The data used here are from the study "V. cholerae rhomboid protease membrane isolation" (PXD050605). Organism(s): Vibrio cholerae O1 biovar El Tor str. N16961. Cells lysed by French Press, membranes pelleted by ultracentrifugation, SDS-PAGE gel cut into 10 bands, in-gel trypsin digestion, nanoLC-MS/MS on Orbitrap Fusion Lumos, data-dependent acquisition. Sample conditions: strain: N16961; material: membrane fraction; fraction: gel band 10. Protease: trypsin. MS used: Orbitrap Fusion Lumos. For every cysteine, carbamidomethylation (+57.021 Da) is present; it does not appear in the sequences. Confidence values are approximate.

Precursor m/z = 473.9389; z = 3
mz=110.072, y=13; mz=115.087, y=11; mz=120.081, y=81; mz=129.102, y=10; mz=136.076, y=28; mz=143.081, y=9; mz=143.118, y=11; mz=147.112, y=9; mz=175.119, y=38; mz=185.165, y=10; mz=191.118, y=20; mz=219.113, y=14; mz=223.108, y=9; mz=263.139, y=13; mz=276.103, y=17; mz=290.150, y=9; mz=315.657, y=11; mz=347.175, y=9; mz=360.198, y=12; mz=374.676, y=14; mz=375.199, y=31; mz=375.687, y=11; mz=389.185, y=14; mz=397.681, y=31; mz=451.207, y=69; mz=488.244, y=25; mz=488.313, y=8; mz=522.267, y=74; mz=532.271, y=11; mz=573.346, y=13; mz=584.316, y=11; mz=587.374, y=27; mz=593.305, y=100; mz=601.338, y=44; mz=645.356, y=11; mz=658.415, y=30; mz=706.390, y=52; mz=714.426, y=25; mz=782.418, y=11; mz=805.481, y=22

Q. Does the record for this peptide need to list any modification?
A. Yes, as follows: oxidation on M3.

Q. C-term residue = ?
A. Arginine, written R.

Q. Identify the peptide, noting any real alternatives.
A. LVM[Oxidation]QLLLAFAER (near certain, 99%)

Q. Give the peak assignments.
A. 120.081 [imm. F]; 175.119 [y1]; 185.165 [a2]; 191.118 [int. AF-CO]; 219.113 [int. AF]; 276.103 [int. M[Oxidation]Q]; 290.150 [int. AFA]; 360.198 [b3]; 375.199 [y3]; 389.185 [int. M[Oxidation]QL]; 522.267 [y4]; 573.346 [a5]; 584.316 [b5-NH3]; 593.305 [y5]; 601.338 [b5]; 645.356 [y11-NH3(2+)]; 706.390 [y6]; 714.426 [b6]

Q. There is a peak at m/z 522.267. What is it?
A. m/z 522.267, ion y4, the last 4 residues (FAER), charge 1+.